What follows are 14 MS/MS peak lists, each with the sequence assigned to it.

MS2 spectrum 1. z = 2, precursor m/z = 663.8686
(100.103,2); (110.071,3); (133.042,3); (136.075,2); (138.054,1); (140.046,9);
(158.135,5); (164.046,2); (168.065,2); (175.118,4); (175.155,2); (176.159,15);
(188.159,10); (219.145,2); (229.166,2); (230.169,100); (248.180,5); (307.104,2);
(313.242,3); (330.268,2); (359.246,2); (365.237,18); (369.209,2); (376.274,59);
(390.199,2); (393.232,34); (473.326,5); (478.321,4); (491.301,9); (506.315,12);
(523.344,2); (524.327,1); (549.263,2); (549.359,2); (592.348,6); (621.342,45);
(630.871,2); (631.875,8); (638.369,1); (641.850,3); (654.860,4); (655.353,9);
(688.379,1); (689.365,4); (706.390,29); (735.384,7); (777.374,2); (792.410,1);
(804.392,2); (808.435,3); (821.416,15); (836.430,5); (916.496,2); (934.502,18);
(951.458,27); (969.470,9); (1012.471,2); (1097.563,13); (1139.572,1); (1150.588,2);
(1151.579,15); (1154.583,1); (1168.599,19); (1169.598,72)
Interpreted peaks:
376.274 → y1 +K[TMT6plex]
491.301 → y2 +D
592.348 → y3 +T
706.390 → y4 +N
821.416 → y5 +D
934.502 → y6 +L
393.232 → b1 +[TMT6plex]-Y
506.315 → b2 +L
621.342 → b3 +D
735.384 → b4 +N
836.430 → b5 +T
951.458 → b6 +D
359.246 → y1-NH3
688.379 → y4-H2O
689.365 → y4-NH3
804.392 → y5-NH3
916.496 → y6-H2O
365.237 → a1
478.321 → a2
808.435 → a5
654.860 → precursor-H2O(2+)
655.353 → precursor-NH3(2+)
136.075 → Imm-Y
230.169 → tag ion
Proposed sequence: [TMT6plex]-YLDNTDK[TMT6plex]
Reliability: very strong, 99%
Calculated monoisotopic mass: 1325.7233 Da; Neutral mass: 1325.723 Da

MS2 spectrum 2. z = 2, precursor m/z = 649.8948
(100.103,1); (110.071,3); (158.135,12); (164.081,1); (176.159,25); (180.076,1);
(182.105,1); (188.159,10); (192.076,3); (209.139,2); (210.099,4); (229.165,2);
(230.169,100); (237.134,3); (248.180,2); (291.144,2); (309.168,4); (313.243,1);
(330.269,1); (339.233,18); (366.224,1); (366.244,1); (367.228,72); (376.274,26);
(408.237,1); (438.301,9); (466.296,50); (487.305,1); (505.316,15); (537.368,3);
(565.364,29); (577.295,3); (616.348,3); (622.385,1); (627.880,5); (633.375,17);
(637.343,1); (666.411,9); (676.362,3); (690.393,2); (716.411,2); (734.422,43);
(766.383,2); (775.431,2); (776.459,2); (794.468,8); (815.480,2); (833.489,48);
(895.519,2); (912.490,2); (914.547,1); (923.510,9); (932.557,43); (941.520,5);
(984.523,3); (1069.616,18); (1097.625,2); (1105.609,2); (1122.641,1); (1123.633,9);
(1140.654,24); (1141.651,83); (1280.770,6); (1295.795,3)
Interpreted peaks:
376.274 → y1 +K[TMT6plex]
505.316 → y2 +E
633.375 → y3 +Q
734.422 → y4 +T
833.489 → y5 +V
932.557 → y6 +V
367.228 → b1 +[TMT6plex]-H
466.296 → b2 +V
565.364 → b3 +V
666.411 → b4 +T
794.468 → b5 +Q
923.510 → b6 +E
487.305 → y2-H2O
616.348 → y3-NH3
716.411 → y4-H2O
815.480 → y5-H2O
914.547 → y6-H2O
776.459 → b5-H2O
339.233 → a1
438.301 → a2
537.368 → a3
895.519 → a6
110.071 → Imm-H
230.169 → tag ion
Proposed sequence: [TMT6plex]-HVVTQEK[TMT6plex]
Reliability: very strong, 99%
Calculated monoisotopic mass: 1297.7760 Da; Neutral mass: 1297.775 Da

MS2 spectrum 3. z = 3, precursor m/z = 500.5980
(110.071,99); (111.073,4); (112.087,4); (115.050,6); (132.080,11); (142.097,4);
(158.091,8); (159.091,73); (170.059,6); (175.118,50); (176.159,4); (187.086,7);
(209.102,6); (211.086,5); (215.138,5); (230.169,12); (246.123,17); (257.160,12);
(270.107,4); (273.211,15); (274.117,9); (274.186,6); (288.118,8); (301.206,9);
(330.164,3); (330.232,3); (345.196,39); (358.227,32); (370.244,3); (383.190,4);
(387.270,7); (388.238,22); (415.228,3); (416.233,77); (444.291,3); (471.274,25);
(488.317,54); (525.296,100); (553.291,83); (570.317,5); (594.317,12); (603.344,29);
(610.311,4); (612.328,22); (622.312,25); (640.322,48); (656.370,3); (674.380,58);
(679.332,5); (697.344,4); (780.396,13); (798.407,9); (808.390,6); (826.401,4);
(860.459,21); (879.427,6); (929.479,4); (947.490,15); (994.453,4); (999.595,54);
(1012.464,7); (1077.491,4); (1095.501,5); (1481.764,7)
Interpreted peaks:
175.118 → y1 +R
274.186 → y2 +V
387.270 → y3 +L
488.317 → y4 +T
603.344 → y5 +D
674.380 → y6 +A
860.459 → y7 +W
947.490 → y8 +S
345.196 → b1 +[TMT6plex]-D
416.233 → b2 +A
553.291 → b3 +H
640.322 → b4 +S
826.401 → b5 +W
1012.464 → b7 +AD
158.091 → y1-NH3
257.160 → y2-NH3
370.244 → y3-NH3
656.370 → y6-H2O
929.479 → y8-H2O
622.312 → b4-H2O
808.390 → b5-H2O
879.427 → b6-H2O
994.453 → b7-H2O
1095.501 → b8-H2O
388.238 → a2
525.296 → a3
612.328 → a4
798.407 → a5
209.102 → int AH
215.138 → int TL
246.123 → int SW-CO
270.107 → int ADT-H2O
274.117 → int SW
288.118 → int ADT
330.164 → int DTL
110.071 → Imm-H
112.087 → Imm-R-NH3
159.091 → Imm-W
230.169 → tag ion
111.073 → Imm-H+i
Proposed sequence: [TMT6plex]-DAHSWADTLVR
Reliability: very strong, 99%
Calculated monoisotopic mass: 1498.7731 Da; Neutral mass: 1498.772 Da

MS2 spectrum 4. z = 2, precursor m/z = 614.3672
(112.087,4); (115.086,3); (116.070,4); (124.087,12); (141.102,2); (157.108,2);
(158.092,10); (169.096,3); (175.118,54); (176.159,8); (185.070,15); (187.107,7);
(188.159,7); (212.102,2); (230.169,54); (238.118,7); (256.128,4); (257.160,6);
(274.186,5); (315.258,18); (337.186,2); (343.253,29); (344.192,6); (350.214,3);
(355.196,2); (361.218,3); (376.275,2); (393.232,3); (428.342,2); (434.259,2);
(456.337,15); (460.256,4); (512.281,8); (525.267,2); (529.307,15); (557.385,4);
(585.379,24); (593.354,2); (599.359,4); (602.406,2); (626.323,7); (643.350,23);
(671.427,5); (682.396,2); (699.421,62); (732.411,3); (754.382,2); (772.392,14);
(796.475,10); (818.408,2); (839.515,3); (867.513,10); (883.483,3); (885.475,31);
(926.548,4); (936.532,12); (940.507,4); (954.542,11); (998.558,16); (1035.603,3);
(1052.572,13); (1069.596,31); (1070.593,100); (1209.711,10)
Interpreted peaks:
175.118 → y1 +R
274.186 → y2 +V
361.218 → y3 +S
529.307 → y5 +PA
643.350 → y6 +N
772.392 → y7 +E
885.475 → y8 +L
343.253 → b1 +[TMT6plex]-L
456.337 → b2 +L
585.379 → b3 +E
699.421 → b4 +N
796.475 → b5 +P
867.513 → b6 +A
954.542 → b7 +S
157.108 → y1-H2O
158.092 → y1-NH3
257.160 → y2-NH3
344.192 → y3-NH3
512.281 → y5-NH3
626.323 → y6-NH3
754.382 → y7-H2O
682.396 → b4-NH3
936.532 → b7-H2O
1035.603 → b8-H2O
315.258 → a1
428.342 → a2
557.385 → a3
671.427 → a4
839.515 → a6
926.548 → a7
141.102 → int PA-CO
169.096 → int PA
187.107 → int SV
212.102 → int NP
238.118 → int PAS-H2O
256.128 → int PAS
355.196 → int PASV
112.087 → Imm-R-NH3
230.169 → tag ion
Proposed sequence: [TMT6plex]-LLENPASVR
Reliability: very strong, 99%
Calculated monoisotopic mass: 1226.7186 Da; Neutral mass: 1226.720 Da

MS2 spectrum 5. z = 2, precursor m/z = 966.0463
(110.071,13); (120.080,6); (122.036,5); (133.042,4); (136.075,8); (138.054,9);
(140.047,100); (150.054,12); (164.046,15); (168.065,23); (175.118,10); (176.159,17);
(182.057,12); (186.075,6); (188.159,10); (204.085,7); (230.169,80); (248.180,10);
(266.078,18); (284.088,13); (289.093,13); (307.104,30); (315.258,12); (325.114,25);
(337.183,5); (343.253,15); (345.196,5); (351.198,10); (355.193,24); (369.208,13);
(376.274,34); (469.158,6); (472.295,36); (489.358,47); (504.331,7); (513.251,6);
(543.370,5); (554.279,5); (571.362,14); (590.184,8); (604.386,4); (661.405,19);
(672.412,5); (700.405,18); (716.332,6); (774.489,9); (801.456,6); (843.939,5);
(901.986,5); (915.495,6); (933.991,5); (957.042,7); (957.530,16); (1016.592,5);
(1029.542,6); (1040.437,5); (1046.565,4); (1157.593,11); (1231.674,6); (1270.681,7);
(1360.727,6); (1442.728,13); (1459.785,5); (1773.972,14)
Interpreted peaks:
376.274 → y1 +K[TMT6plex]
489.358 → y2 +L
604.386 → y3 +D
661.405 → y4 +G
774.489 → y5 +I
1016.592 → y7 +NQ
1231.674 → y9 +TN
1360.727 → y10 +E
1459.785 → y11 +V
343.253 → b1 +[TMT6plex]-L
472.295 → b2 +E
571.362 → b3 +V
700.405 → b4 +E
801.456 → b5 +T
915.495 → b6 +N
1029.542 → b7 +N
1157.593 → b8 +Q
1270.681 → b9 +I
1442.728 → b11 +GD
315.258 → a1
543.370 → a3
672.412 → a4
957.042 → precursor-H2O(2+)
957.530 → precursor-NH3(2+)
230.169 → tag ion
Proposed sequence: [TMT6plex]-LEVETNNQIGDLK[TMT6plex]
Reliability: very strong, 99%
Calculated monoisotopic mass: 1930.0777 Da; Neutral mass: 1930.078 Da

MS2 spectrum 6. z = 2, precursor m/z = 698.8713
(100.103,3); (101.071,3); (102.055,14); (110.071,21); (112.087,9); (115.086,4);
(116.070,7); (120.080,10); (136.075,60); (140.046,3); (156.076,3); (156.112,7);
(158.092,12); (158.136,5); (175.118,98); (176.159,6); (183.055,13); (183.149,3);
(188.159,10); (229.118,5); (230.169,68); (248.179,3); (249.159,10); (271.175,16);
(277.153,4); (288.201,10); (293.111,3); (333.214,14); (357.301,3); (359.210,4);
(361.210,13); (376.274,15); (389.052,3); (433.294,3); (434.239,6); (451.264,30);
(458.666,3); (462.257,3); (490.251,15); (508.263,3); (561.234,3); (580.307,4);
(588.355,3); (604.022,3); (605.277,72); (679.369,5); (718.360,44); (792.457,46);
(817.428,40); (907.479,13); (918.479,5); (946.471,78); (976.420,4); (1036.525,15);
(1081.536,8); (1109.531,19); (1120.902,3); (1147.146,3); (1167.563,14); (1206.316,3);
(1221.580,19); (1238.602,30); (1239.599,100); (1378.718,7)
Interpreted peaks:
175.118 → y1 +R
288.201 → y2 +I
451.264 → y3 +Y
580.307 → y4 +E
679.369 → y5 +V
792.457 → y6 +I
907.479 → y7 +D
1036.525 → y8 +E
361.210 → b1 +[TMT6plex]-M
490.251 → b2 +E
605.277 → b3 +D
718.360 → b4 +I
817.428 → b5 +V
946.471 → b6 +E
1109.531 → b7 +Y
158.092 → y1-NH3
271.175 → y2-NH3
434.239 → y3-NH3
333.214 → a1
462.257 → a2
918.479 → a6
1081.536 → a7
229.118 → int DI
249.159 → int YI-CO
277.153 → int YI
293.111 → int EY
102.055 → Imm-E
112.087 → Imm-R-NH3
136.075 → Imm-Y
230.169 → tag ion
Proposed sequence: [TMT6plex]-MEDIVEYIR
Reliability: very strong, 99%
Calculated monoisotopic mass: 1395.7271 Da; Neutral mass: 1395.728 Da

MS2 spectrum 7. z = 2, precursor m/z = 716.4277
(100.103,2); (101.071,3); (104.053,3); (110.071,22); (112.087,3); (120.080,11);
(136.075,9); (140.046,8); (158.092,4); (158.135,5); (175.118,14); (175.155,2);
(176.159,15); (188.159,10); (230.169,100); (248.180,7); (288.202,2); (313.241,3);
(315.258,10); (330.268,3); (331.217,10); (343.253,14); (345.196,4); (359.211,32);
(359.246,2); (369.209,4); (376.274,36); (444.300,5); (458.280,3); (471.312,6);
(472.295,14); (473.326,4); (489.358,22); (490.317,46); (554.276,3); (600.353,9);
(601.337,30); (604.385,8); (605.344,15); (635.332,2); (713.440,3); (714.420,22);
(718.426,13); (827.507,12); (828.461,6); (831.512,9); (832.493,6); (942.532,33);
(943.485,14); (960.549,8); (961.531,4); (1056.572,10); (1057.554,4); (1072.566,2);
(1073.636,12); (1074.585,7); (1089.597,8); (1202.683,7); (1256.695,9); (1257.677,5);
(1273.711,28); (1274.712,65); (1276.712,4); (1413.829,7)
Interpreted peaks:
376.274 → y1 +K[TMT6plex]
490.317 → y2 +N
605.344 → y3 +D
718.426 → y4 +L
831.512 → y5 +L
960.549 → y6 +E
1073.636 → y7 +I
359.211 → b1 +[TMT6plex]-E
472.295 → b2 +I
601.337 → b3 +E
714.420 → b4 +L
827.507 → b5 +L
942.532 → b6 +D
1056.572 → b7 +N
359.246 → y1-NH3
331.217 → a1
444.300 → a2
230.169 → tag ion
Proposed sequence: [TMT6plex]-EIELLDNK[TMT6plex]
Reliability: very strong, 99%
Calculated monoisotopic mass: 1430.8386 Da; Neutral mass: 1430.841 Da

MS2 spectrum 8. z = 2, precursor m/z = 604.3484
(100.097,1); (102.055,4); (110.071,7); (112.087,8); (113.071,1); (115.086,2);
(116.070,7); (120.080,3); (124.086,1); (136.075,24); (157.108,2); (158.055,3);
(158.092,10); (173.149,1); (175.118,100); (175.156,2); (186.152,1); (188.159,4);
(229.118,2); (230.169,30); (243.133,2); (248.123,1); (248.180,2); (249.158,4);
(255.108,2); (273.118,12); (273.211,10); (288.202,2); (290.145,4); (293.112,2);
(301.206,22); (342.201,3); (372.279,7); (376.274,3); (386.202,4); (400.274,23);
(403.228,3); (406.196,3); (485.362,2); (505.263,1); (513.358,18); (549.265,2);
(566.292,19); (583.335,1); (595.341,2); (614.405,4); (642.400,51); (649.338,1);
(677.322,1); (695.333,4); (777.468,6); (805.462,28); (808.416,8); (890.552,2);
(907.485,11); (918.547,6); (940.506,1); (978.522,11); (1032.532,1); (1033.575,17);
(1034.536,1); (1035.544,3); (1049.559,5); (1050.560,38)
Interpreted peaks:
175.118 → y1 +R
290.145 → y2 +D
403.228 → y3 +I
566.292 → y4 +Y
695.333 → y5 +E
808.416 → y6 +L
907.485 → y7 +V
301.206 → b1 +[TMT6plex]-A
400.274 → b2 +V
513.358 → b3 +L
642.400 → b4 +E
805.462 → b5 +Y
918.547 → b6 +I
1033.575 → b7 +D
157.108 → y1-H2O
158.092 → y1-NH3
273.118 → y2-NH3
386.202 → y3-NH3
549.265 → y4-NH3
677.322 → y5-H2O
273.211 → a1
372.279 → a2
485.362 → a3
614.405 → a4
777.468 → a5
890.552 → a6
595.341 → precursor-H2O(2+)
229.118 → int ID
243.133 → int LE
293.112 → int EY
342.201 → int VLE
406.196 → int LEY
505.263 → int VLEY
102.055 → Imm-E
112.087 → Imm-R-NH3
136.075 → Imm-Y
230.169 → tag ion
Proposed sequence: [TMT6plex]-AVLEYIDR
Reliability: very strong, 99%
Calculated monoisotopic mass: 1206.6811 Da; Neutral mass: 1206.682 Da

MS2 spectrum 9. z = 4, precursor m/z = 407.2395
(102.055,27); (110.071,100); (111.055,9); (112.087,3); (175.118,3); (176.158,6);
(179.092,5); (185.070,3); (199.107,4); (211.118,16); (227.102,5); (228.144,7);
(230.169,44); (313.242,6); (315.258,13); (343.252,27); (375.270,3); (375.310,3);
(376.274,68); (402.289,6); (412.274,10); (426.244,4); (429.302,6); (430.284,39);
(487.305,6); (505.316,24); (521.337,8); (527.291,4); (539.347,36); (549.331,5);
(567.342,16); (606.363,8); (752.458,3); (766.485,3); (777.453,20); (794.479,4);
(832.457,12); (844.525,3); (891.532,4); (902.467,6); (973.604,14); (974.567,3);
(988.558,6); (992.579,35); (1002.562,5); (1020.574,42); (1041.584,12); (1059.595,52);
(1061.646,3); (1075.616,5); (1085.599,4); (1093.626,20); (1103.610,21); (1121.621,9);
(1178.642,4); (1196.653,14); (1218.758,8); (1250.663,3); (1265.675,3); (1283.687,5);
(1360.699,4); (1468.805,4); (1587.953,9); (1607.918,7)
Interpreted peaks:
376.274 → y1 +K[TMT6plex]
505.316 → y2 +E
606.363 → y3 +T
832.457 → y5 +PE
988.558 → y6 +R
1059.595 → y7 +A
1196.653 → y8 +H
1283.687 → y9 +S
343.252 → b1 +[TMT6plex]-I
430.284 → b2 +S
567.342 → b3 +H
794.479 → b5 +AR
891.532 → b6 +P
1020.574 → b7 +E
1121.621 → b8 +T
1250.663 → b9 +E
487.305 → y2-H2O
1041.584 → y7-H2O
1178.642 → y8-H2O
1265.675 → y9-H2O
412.274 → b2-H2O
549.331 → b3-H2O
777.453 → b5-NH3
1002.562 → b7-H2O
1103.610 → b8-H2O
315.258 → a1
402.289 → a2
539.347 → a3
766.485 → a5
992.579 → a7
1093.626 → a8
199.107 → int PE-CO
227.102 → int PE
228.144 → int AR
102.055 → Imm-E
110.071 → Imm-H
112.087 → Imm-R-NH3
230.169 → tag ion
Proposed sequence: [TMT6plex]-ISHARPETEK[TMT6plex]
Reliability: very strong, 99%
Calculated monoisotopic mass: 1624.9302 Da; Neutral mass: 1624.929 Da

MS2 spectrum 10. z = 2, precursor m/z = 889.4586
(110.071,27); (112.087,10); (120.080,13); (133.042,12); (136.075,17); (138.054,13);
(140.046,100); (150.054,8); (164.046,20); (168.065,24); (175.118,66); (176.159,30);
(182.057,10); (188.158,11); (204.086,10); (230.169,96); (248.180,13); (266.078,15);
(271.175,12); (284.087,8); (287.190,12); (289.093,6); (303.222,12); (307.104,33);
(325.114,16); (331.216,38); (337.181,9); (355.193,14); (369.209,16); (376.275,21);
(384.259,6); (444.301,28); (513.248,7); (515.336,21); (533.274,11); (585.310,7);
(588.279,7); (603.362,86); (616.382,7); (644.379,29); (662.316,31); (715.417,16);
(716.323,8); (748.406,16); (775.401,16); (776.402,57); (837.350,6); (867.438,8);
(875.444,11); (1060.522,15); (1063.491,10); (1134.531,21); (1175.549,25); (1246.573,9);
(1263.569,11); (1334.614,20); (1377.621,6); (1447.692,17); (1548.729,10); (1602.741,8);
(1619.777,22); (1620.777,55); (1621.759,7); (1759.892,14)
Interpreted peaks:
175.118 → y1 +R
603.362 → y5
1063.491 → y9
1134.531 → y10 +A
1263.569 → y11 +E
1334.614 → y12 +A
1447.692 → y13 +L
331.216 → b1 +[TMT6plex]-T
444.301 → b2 +L
515.336 → b3 +A
644.379 → b4 +E
715.417 → b5 +A
875.444 → b6 +C[Carbamidomethyl]
1060.522 → b8 +NA
1175.549 → b9 +D
1246.573 → b10 +A
1377.621 → b11 +M
271.175 → y2-NH3
384.259 → y3-NH3
303.222 → a1
616.382 → a4
112.087 → Imm-R-NH3
133.042 → Imm-C(cam)
230.169 → tag ion
Proposed sequence: [TMT6plex]-TLAEAC[Carbamidomethyl]NADAMLLR
Reliability: very strong, 99%
Calculated monoisotopic mass: 1776.9065 Da; Neutral mass: 1776.903 Da

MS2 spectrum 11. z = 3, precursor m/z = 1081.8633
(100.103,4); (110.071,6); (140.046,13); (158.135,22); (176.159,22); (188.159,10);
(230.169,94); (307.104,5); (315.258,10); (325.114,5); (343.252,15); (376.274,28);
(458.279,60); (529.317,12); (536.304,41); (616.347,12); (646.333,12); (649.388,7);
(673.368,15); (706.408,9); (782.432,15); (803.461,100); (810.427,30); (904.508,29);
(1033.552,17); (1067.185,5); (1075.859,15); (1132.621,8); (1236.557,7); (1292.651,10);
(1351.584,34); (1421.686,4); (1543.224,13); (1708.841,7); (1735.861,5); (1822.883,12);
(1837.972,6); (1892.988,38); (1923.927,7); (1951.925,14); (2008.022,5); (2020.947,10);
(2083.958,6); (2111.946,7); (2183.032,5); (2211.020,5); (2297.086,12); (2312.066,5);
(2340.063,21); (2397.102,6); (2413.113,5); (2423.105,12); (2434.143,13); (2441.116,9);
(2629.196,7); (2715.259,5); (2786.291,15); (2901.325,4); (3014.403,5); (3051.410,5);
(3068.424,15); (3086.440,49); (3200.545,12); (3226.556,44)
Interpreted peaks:
376.274 → y1 +K[TMT6plex]
536.304 → y2 +C[Carbamidomethyl]
649.388 → y3 +I
706.408 → y4 +G
803.461 → y5 +P
904.508 → y6 +T
1033.552 → y7 +E
1132.621 → y8 +V
1292.651 → y9 +C[Carbamidomethyl]
1421.686 → y10 +E
1892.988 → y12 +K[TMT6plex]N
2008.022 → y13 +D
2297.086 → y15 +C[Carbamidomethyl]E
2434.143 → y16 +H
2715.259 → y19 +SGH
2786.291 → y20 +A
2901.325 → y21 +D
343.252 → b1 +[TMT6plex]-L
458.279 → b2 +D
529.317 → b3 +A
616.347 → b4 +S
673.368 → b5 +G
810.427 → b6 +H
1236.557 → b9 +HC[Carbamidomethyl]E
1351.584 → b10 +D
1708.841 → b11 +K[TMT6plex]
1822.883 → b12 +N
1951.925 → b13 +E
2111.946 → b14 +C[Carbamidomethyl]
2211.020 → b15 +V
2340.063 → b16 +E
2441.116 → b17 +T
2423.105 → b17-H2O
315.258 → a1
782.432 → a6
1923.927 → a13
2083.958 → a14
2183.032 → a15
2312.066 → a16
2413.113 → a17
1075.859 → precursor-H2O(3+)
110.071 → Imm-H
230.169 → tag ion
Proposed sequence: [TMT6plex]-LDASGHHC[Carbamidomethyl]EDK[TMT6plex]NEC[Carbamidomethyl]VETPGIC[Carbamidomethyl]K[TMT6plex]
Reliability: very strong, 99%
Calculated monoisotopic mass: 3242.5727 Da; Neutral mass: 3242.568 Da

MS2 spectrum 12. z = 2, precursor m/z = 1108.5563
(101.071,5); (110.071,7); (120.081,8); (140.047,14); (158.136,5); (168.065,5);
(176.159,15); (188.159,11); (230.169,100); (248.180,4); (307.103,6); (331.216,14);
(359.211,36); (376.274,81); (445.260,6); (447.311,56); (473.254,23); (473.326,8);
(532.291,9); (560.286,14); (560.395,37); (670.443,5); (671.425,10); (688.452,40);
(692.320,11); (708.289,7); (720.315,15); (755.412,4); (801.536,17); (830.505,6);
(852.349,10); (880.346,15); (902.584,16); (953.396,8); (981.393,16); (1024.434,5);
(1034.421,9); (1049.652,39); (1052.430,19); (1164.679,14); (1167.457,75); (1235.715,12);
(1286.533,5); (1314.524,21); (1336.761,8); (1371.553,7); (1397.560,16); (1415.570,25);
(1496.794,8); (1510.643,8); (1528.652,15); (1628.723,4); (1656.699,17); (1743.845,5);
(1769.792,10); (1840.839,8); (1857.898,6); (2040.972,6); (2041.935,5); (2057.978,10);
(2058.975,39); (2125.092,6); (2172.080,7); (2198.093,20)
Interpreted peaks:
376.274 → y1 +K[TMT6plex]
447.311 → y2 +A
560.395 → y3 +L
688.452 → y4 +Q
801.536 → y5 +I
902.584 → y6 +T
1049.652 → y7 +F
1164.679 → y8 +D
1235.715 → y9 +A
1336.761 → y10 +T
1496.794 → y11 +C[Carbamidomethyl]
1743.845 → y13 +SC[Carbamidomethyl]
1857.898 → y14 +N
359.211 → b1 +[TMT6plex]-E
473.254 → b2 +N
560.286 → b3 +S
720.315 → b4 +C[Carbamidomethyl]
880.346 → b5 +C[Carbamidomethyl]
981.393 → b6 +T
1052.430 → b7 +A
1167.457 → b8 +D
1314.524 → b9 +F
1415.570 → b10 +T
1528.652 → b11 +I
1656.699 → b12 +Q
1769.792 → b13 +L
1840.839 → b14 +A
670.443 → y4-H2O
671.425 → y4-NH3
1034.421 → b7-H2O
1397.560 → b10-H2O
1510.643 → b11-H2O
331.216 → a1
445.260 → a2
532.291 → a3
692.320 → a4
852.349 → a5
953.396 → a6
1024.434 → a7
1286.533 → a9
1628.723 → a12
101.071 → Imm-Q
120.081 → Imm-F
230.169 → tag ion
Proposed sequence: [TMT6plex]-ENSC[Carbamidomethyl]C[Carbamidomethyl]TADFTIQLAK[TMT6plex]
Reliability: very strong, 99%
Calculated monoisotopic mass: 2215.1019 Da; Neutral mass: 2215.098 Da

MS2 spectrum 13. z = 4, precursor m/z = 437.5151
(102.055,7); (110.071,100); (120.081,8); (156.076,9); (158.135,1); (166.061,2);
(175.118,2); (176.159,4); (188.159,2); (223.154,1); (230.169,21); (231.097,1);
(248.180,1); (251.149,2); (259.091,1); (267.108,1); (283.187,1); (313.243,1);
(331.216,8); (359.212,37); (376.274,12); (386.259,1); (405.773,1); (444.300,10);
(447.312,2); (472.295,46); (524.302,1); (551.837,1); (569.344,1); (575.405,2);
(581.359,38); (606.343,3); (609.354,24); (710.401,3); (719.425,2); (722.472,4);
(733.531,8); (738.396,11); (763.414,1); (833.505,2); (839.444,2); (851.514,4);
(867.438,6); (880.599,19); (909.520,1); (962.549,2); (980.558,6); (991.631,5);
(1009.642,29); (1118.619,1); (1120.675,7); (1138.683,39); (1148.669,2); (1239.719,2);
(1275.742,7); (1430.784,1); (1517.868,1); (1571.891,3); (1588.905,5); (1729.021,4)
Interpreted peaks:
376.274 → y1 +K[TMT6plex]
733.531 → y2 +K[TMT6plex]
880.599 → y3 +F
1009.642 → y4 +E
1138.683 → y5 +E
1275.742 → y6 +H
359.212 → b1 +[TMT6plex]-E
472.295 → b2 +L
609.354 → b3 +H
738.396 → b4 +E
867.438 → b5 +E
991.631 → y4-H2O
1120.675 → y5-H2O
331.216 → a1
444.300 → a2
581.359 → a3
710.401 → a4
839.444 → a5
223.154 → int LH-CO
231.097 → int EE-CO
251.149 → int LH
259.091 → int EE
267.108 → int HE
763.414 → int EEFK[TMT6plex]
102.055 → Imm-E
110.071 → Imm-H
120.081 → Imm-F
230.169 → tag ion
Proposed sequence: [TMT6plex]-ELHEEFK[TMT6plex]K[TMT6plex]
Reliability: very strong, 99%
Calculated monoisotopic mass: 1746.0285 Da; Neutral mass: 1746.031 Da

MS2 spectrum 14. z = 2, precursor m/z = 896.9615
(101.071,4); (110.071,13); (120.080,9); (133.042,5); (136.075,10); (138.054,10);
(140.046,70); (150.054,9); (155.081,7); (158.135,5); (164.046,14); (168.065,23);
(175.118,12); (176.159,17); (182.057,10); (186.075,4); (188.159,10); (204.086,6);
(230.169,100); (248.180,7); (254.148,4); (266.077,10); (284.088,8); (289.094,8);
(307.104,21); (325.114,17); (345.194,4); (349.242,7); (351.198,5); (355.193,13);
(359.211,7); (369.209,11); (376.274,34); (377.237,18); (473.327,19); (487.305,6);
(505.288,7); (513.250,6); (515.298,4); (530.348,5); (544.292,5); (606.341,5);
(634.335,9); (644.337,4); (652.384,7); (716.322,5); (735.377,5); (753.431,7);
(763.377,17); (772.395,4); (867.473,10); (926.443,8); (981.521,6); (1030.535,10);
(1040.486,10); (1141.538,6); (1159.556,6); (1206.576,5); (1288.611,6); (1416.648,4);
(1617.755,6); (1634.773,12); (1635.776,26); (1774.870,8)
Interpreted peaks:
376.274 → y1 +K[TMT6plex]
652.384 → y3 +FE
753.431 → y4 +T
867.473 → y5 +N
1030.535 → y6 +Y
377.237 → b1 +[TMT6plex]-F
634.335 → b3 +QE
763.377 → b4 +E
926.443 → b5 +Y
1040.486 → b6 +N
1141.538 → b7 +T
1288.611 → b8 +F
487.305 → y2-H2O
349.242 → a1
606.341 → a3
101.071 → Imm-Q
120.080 → Imm-F
136.075 → Imm-Y
230.169 → tag ion
Proposed sequence: [TMT6plex]-FQEEYNTFEK[TMT6plex]
Reliability: very strong, 99%
Calculated monoisotopic mass: 1791.9085 Da; Neutral mass: 1791.908 Da

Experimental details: The sample originates from Nematostella vectensis. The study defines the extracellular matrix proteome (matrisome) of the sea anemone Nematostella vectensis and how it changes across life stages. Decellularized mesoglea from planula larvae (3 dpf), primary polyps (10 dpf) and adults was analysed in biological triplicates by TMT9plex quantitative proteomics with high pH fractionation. Protease used: trypsin. What were the spectra measured on? Q Exactive.